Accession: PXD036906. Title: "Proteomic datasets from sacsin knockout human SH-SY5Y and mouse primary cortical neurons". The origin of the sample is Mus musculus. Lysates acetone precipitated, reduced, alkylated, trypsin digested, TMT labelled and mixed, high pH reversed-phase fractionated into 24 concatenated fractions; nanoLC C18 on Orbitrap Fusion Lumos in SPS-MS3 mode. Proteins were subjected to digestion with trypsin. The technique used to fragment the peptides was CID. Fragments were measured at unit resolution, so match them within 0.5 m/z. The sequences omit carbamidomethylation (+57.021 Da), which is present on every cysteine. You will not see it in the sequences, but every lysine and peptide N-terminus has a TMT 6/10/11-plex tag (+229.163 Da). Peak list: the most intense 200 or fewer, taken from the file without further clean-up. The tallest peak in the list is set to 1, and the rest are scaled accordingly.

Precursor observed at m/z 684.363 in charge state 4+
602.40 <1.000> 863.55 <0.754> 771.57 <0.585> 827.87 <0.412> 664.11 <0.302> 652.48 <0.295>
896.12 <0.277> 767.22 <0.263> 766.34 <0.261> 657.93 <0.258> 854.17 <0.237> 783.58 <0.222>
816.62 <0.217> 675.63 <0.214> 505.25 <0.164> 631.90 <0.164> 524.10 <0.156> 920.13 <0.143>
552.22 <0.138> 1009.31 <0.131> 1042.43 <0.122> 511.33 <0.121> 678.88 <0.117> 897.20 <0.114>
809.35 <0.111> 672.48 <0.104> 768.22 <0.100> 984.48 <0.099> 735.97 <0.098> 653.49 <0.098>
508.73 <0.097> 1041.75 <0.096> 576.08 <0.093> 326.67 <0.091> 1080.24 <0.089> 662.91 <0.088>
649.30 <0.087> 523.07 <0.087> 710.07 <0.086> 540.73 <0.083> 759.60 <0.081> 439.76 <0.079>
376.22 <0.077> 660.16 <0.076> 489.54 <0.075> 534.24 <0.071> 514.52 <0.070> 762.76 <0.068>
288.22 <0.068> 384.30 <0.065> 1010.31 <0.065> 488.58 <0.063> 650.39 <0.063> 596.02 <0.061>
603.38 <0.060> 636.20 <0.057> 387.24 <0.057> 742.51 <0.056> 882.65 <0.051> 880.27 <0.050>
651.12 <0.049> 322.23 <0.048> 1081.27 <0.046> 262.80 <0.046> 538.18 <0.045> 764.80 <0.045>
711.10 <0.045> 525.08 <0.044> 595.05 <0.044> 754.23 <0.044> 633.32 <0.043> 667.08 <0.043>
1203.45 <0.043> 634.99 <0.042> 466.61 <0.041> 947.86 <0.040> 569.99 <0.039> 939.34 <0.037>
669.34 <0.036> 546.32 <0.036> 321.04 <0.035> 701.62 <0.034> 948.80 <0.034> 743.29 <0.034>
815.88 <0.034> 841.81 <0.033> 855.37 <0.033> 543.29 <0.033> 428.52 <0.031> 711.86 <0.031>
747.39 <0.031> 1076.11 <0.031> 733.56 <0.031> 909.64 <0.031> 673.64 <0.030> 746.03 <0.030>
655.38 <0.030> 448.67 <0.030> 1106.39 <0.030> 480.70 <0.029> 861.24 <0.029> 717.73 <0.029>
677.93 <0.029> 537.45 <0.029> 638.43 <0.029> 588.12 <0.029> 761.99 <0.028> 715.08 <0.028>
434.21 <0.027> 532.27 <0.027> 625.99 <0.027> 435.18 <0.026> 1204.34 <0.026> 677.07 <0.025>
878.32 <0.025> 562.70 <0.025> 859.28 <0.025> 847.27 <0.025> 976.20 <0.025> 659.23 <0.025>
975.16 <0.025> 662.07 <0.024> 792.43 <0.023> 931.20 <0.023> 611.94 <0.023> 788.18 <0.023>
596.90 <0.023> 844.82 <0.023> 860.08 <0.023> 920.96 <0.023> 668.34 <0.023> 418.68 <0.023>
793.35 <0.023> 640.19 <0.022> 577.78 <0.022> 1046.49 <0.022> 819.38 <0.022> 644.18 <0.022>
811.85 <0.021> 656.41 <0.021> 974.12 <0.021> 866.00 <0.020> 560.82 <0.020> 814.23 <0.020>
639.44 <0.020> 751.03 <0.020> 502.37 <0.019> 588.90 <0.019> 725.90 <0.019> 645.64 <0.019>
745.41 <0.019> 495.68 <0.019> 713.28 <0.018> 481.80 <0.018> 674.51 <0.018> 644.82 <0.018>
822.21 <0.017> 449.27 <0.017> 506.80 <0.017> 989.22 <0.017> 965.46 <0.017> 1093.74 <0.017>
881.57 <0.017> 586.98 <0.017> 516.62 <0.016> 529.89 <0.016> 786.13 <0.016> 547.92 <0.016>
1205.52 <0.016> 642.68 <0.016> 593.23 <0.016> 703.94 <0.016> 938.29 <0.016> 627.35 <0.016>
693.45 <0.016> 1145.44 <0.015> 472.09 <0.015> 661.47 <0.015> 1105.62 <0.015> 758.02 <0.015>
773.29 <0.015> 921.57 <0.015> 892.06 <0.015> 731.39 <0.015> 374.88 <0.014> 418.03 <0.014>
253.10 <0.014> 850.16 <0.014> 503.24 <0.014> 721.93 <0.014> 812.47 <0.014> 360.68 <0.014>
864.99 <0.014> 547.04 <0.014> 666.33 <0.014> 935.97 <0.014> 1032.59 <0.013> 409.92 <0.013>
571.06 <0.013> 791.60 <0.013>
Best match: RQESGSSLEPPSGLALEDGAHVLR, 0.99
Mods: only the fixed ones
Monoisotopic mass: 2733.4249 Da
Intensity explained: 44%
Bonds covered: 8 of 23
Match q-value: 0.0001
Protein match: Trafficking protein particle complex subunit 10 (Trappc10, Q3TLI0)
Protein positions: 704-727
Protein's organism: Mus musculus
Neutral mass: 2733.423 Da
Peaks accounted for: 524.10 (y4+); 326.67 (y6++); 767.22 (y7+); 896.12 (y8+); 1009.31 (y9+); 1080.24 (y10+); 540.73 (y10++); 766.34 (y15++); 511.33 (y15+++); 1203.45 (b9+); 602.40 (b9++); 771.57 (b13++); 827.87 (b14++); 863.55 (b15++); 920.13 (b16++); 984.48 (b17++); 1042.43 (b18++); 505.25 (y9++ or y15-H2O+++); 783.58 (y23+++ or b21+++); 854.17 (b23+++ or b15-H2O++); 525.08 (y4+ isotope); 768.22 (y7+ isotope); 897.20 (y8+ isotope); 1010.31 (y9+ isotope); 1081.27 (y10+ isotope); 1204.34 (b9+ isotope)